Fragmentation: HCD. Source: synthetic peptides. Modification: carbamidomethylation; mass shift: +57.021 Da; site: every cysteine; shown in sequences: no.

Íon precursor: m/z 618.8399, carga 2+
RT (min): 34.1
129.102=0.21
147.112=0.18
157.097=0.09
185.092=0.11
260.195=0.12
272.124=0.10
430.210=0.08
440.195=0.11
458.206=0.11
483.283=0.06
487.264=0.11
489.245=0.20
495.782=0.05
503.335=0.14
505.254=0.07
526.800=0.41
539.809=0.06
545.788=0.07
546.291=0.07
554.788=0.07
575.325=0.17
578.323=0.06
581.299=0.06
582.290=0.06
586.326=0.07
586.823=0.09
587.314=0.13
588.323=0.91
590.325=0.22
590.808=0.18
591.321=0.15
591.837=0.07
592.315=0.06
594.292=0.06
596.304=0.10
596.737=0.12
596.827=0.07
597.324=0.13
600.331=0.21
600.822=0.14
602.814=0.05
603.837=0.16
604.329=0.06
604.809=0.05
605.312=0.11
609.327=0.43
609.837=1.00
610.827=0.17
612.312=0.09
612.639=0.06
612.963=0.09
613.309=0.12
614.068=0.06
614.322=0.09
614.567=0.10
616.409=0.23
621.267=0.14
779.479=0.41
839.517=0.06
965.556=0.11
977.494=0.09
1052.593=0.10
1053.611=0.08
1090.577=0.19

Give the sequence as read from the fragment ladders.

Taking the precursor at m/z 618.8399 with its charge of 2+, we get a neutral mass of 1235.665 Da.

The y series goes from the C-terminus, and its starting value is water plus a proton (19.018):
y1 147.112: +128.094 = K
y2 260.195: +113.083 = L/I
y4 503.335: +243.140 = possibly D + K, or R + S (order not shown)
y5 616.409: +113.074 = L/I
y6 779.479: +163.070 = Y
y7 965.556: +186.077 = W
y8 1052.593: +87.037 = S
Intact peptide (MH+) less the final y ion: 184.08 = possibly P + S (order not shown)

From the N-terminus, the b series, with one proton (1.007) as its origin:
b2 185.092: +184.085 = possibly P + S (order not shown)
b3 272.124: +87.032 = S
b4 458.206: +186.082 = W
b5 621.267: +163.061 = Y
b ion 977.494: +356.227 = an open gap
b ion 1090.577: +113.083 = L/I
From the last b ion to the whole peptide (MH+ - H2O): 128.08 = K

Combined: [184.085]SWYL[243.140]LK. These steps give only the mass of each gap. L is written for L/I.

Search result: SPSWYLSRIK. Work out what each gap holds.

- SP: calculated 184.085, observed 184.085
- SR: calculated 243.133, observed 243.140
Whole peptide: calculated 1235.666 Da, measured 1235.665.

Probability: 99%
Assigned peaks: 609.837 p-18^2, 526.800 y8^2, 779.479 y6, 616.409 y5, 129.102 y1-18, 489.245 b8^2, 1090.577 b9, 147.112 y1, 575.325 y9^2, 503.335 y4, 621.267 b5, 260.195 y2, 965.556 y7, 440.195 b4-18, 185.092 b2, 458.206 b4, 1052.593 y8, 272.124 b3, 977.494 b8, 157.097 a2, 430.210 a4, 546.291 b9^2 13C, 545.788 b9^2, 483.283 y7^2